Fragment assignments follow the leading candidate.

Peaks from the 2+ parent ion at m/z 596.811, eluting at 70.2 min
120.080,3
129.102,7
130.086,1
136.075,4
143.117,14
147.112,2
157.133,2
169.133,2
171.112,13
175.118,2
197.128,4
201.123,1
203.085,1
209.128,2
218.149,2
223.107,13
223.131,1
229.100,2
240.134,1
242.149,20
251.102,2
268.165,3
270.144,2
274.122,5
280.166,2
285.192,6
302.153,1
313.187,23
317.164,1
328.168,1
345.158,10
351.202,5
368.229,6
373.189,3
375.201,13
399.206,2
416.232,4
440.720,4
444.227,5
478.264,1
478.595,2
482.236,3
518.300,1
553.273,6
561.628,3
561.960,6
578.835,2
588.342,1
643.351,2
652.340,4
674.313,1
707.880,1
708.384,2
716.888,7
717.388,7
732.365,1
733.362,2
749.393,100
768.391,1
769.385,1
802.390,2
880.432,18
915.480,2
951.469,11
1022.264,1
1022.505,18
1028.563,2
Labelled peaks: 175.118 -> y1; 482.236 -> y4; 553.273 -> y5; 652.340 -> y6; 749.393 -> y7; 375.201 -> y7(2+); 880.432 -> y8; 440.720 -> y8(2+); 951.469 -> y9; 1022.505 -> y10; 171.112 -> b2; 242.149 -> b3; 313.187 -> b4; 444.227 -> b5; 732.365 -> y7-NH3; 143.117 -> a2; 285.192 -> a4; 416.232 -> a5; 169.133 -> int(PV-CO); 197.128 -> int(PV); 203.085 -> int(AM); 223.107 -> int(SY-CO); 229.100 -> int(MP); 251.102 -> int(SY); 268.165 -> int(PVA); 274.122 -> int(AAM); 328.168 -> int(MPV); 373.189 -> int(VAAM); 399.206 -> int(AMPV); 136.075 -> Y immonium
Candidate peptides: {"AVAAMPVAGSYR": "confident, 99%"}
Molecular formula: C52H85N15O15S | Theoretical neutral mass: 1191.6070 Da | Explained intensity: 76% | Precursor neutral mass: 1191.607 Da | Order not shown by the fragments: A1-V2, G9-Y11

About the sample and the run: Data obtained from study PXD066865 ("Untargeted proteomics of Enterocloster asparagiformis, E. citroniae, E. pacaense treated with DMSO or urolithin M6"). Sample conditions: material: cell lysate; treatment: vehicle (DMSO); time: 4 h. Protease: trypsin. Instrument of acquisition: Orbitrap Fusion.